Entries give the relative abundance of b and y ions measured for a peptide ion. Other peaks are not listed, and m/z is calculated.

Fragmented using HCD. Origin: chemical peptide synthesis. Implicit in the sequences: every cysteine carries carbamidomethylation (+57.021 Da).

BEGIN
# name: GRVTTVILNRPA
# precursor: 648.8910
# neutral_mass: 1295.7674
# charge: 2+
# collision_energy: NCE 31
#Mass  Intensity  label
187.108  19  y2
214.130  10  b2
313.198  3  b3
457.252  4  y4
555.841  100  b10 2+
570.336  7  y5
604.367  4  b11 2+
614.362  6  b6
683.420  17  y6
727.446  10  b7
782.488  8  y7
840.530  10  b8
883.536  10  y8
954.573  7  b9
984.584  10  y9
1083.652  18  y10
END

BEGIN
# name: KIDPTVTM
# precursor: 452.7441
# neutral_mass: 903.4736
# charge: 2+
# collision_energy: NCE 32
#Mass  Intensity  label
150.058  100  y1
251.106  61  y2
357.213  28  b3
378.219  4  b7 2+
555.314  27  b5
654.382  43  b6
755.430  10  b7
END

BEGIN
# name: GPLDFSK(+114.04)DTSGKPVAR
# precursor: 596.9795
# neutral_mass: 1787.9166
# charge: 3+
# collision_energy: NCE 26
#Mass  Intensity  label
155.081  47  b2
175.119  5  y1
268.166  19  b3
357.716  3  y7 2+
383.193  27  b4
408.240  20  y8 2+
442.277  39  y4
465.754  4  y9 2+
530.261  10  b5
586.823  13  y10 2+
627.394  9  y6
630.339  47  y11 2+
674.331  5  b12 2+
703.873  55  y12 2+
714.426  13  y7
761.386  100  y13 2+
815.473  7  y8
817.928  44  y14 2+
930.500  8  y9
974.458  7  b8
END

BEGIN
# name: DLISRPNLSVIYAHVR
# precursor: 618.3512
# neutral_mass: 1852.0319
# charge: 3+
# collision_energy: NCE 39
#Mass  Intensity  label
175.119  61  y1
206.127  8  y3 2+
229.118  36  b2
241.645  5  y4 2+
274.187  14  y2
323.177  8  y5 2+
342.202  4  b3
411.246  19  y3
482.283  47  y4
585.336  13  b5
586.333  3  y10 2+
645.347  100  y5
712.910  4  y12 2+
756.426  35  y13 2+
758.431  55  y6
796.431  22  b7
812.968  44  y14 2+
857.499  18  y7
909.515  6  b8
944.531  17  y8
996.547  22  b9
1057.615  3  y9
1095.616  17  b10
1208.700  5  b11
1268.711  13  y11
END

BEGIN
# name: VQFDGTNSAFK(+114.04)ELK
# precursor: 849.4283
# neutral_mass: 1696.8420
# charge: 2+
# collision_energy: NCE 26
#Mass  Intensity  label
147.113  14  y1
228.134  100  b2
260.197  11  y2
375.203  12  b3
389.239  10  y3
490.230  17  b4
631.377  18  y4
648.299  10  b6
662.331  10  y11 2+
735.865  61  y12 2+
778.446  21  y5
799.894  22  y13 2+
936.515  19  y7
1050.558  24  y8
1151.605  16  y9
1208.627  35  y10
1323.654  47  y11
1470.722  90  y12
END

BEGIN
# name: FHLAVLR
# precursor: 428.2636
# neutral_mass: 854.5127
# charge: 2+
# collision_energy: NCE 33
#Mass  Intensity  label
175.119  43  y1
285.135  59  b2
288.203  8  y2
354.729  28  y6 2+
387.271  6  y3
398.219  8  b3
458.309  49  y4
571.393  100  y5
708.452  6  y6
END

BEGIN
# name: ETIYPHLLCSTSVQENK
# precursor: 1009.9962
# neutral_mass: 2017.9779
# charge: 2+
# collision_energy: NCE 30
#Mass  Intensity  label
147.113  22  y1
231.098  44  b2
261.156  66  y2
344.182  68  b3
390.198  27  y3
507.245  13  b4
518.257  40  y4
617.325  21  y5
704.357  30  y6
708.351  56  y12 2+
741.357  32  b6
756.877  100  y13 2+
805.405  13  y7
838.409  31  y14 2+
854.441  27  b7
892.437  29  y8
894.951  5  y15 2+
967.525  26  b8
1052.468  53  y9
1127.555  5  b9
1165.552  70  y10
1278.636  45  y11
1402.667  6  b12
1415.695  19  y12
1501.736  6  b13
1512.748  74  y13
END